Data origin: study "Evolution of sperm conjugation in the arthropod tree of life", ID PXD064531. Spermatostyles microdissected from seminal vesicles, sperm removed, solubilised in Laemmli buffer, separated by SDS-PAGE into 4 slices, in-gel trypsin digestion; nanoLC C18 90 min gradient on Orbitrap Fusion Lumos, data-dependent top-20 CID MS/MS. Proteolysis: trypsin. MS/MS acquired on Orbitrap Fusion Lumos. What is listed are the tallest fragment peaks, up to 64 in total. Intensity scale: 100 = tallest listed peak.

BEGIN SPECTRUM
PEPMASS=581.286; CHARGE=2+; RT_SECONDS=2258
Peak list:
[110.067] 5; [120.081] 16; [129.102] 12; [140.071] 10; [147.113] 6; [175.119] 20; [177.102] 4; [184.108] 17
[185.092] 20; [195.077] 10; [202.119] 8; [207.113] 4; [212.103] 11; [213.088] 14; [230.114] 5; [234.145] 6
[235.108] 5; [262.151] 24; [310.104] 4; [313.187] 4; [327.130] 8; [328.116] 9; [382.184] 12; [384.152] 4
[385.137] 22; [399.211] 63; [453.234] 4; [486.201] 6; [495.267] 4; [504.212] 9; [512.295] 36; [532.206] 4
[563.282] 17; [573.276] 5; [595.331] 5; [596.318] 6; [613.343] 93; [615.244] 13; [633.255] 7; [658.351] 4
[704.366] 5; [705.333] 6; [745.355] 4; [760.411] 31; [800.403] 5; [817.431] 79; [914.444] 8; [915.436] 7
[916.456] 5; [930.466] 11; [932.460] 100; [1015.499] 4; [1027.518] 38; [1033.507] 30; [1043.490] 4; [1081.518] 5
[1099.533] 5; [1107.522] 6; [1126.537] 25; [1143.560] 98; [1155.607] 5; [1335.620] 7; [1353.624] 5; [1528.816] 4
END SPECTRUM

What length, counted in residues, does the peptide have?
It contains 10 residues.

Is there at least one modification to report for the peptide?
No.

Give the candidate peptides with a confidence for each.
QTDGFTIHSR
Estimated probability: 99%

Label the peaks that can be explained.
120.081 immonium F; 175.119 y1; 202.119 a2; 212.103 b2-H2O; 213.088 b2-NH3; 230.114 b2; 262.151 y2; 327.130 b3-H2O; 328.116 b3-NH3; 382.184 y3-NH3; 384.152 b4-H2O; 385.137 b4-NH3; 399.211 y3; 495.267 y4-NH3; 512.295 y4; 532.206 b5-NH3; 595.331 y5-H2O; 596.318 y5-NH3; 613.343 y5; 633.255 b6-NH3; 745.355 b7-H2O; 760.411 y6; 800.403 y7-NH3; 817.431 y7; 914.444 y8-H2O; 915.436 y8-NH3; 932.460 y8; 1015.499 y9-H2O; 1033.507 y9

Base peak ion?
It is y8 at m/z 932.460: the last 8 residues (DGFTIHSR), charge 1+.